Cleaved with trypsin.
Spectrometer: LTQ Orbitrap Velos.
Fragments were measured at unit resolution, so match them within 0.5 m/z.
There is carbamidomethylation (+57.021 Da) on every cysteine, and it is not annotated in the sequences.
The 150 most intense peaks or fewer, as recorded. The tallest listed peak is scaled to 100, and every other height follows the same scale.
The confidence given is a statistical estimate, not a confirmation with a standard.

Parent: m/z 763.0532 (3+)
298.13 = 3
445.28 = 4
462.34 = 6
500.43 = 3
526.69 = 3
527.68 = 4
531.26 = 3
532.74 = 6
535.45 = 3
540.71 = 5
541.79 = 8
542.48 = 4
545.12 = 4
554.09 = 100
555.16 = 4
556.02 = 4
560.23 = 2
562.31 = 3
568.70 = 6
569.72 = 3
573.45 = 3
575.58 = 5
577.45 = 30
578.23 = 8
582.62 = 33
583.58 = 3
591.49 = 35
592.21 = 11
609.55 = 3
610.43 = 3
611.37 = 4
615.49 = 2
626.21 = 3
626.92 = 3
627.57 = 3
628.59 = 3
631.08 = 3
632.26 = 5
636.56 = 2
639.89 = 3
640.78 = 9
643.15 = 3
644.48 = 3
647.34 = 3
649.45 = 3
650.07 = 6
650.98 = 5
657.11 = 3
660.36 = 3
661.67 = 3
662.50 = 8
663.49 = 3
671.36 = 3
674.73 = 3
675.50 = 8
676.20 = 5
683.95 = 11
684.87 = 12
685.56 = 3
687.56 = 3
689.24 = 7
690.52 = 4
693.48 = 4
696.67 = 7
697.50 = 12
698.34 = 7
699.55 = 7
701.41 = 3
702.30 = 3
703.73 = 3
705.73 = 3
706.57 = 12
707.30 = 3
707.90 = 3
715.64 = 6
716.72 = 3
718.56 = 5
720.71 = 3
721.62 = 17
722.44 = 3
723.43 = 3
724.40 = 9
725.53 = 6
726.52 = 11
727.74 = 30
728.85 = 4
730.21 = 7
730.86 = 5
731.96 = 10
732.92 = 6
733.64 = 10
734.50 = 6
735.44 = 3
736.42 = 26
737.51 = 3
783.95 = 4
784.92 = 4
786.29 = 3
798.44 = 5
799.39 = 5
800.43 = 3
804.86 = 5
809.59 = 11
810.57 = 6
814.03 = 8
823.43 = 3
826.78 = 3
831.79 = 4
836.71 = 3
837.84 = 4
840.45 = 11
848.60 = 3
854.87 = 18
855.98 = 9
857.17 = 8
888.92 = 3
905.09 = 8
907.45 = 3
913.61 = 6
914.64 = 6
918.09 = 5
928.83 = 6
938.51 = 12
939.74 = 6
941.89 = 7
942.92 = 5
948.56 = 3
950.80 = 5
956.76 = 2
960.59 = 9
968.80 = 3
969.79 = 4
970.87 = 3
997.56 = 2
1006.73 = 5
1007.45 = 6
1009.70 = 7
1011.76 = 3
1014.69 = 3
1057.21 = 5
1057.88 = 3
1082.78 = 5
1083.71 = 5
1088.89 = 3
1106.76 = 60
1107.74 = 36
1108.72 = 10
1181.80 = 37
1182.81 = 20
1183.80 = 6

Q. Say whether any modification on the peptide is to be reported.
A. No, none.

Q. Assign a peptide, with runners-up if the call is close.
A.
- AGGPGLERGETGVPAEFSIWTR	0.99

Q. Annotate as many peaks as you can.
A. 462.34: y3, 575.58: y4, 662.50: y5, 809.59: y6, 938.51: y7, 1009.70: y8, 1106.76: y9, 554.09: y9^2+, 1082.78: b12, 541.79: b12^2+, 1181.80: b13, 591.49: b13^2+, 675.50: b15^2+, 721.62: b8-NH3, 582.62: b7 or b13-H2O^2+, 663.49: y5 M+1, 722.44: b8-NH3 M+1, 810.57: y6 M+1, 1107.74: y9 M+1, 1182.81: b13 M+1

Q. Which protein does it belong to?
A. Filamin B (FLNB, A0A1D5NYG3), residues 2248 to 2269.

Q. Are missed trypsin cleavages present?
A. Cleavage was missed after R8, for a total of 1.

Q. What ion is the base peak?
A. The m/z 554.09 peak is y9^2+, meaning the last 9 residues (PAEFSIWTR), charge 2+.

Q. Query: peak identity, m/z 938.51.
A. m/z 938.51 is identified as y7, representing the last 7 residues (EFSIWTR), charge 1+.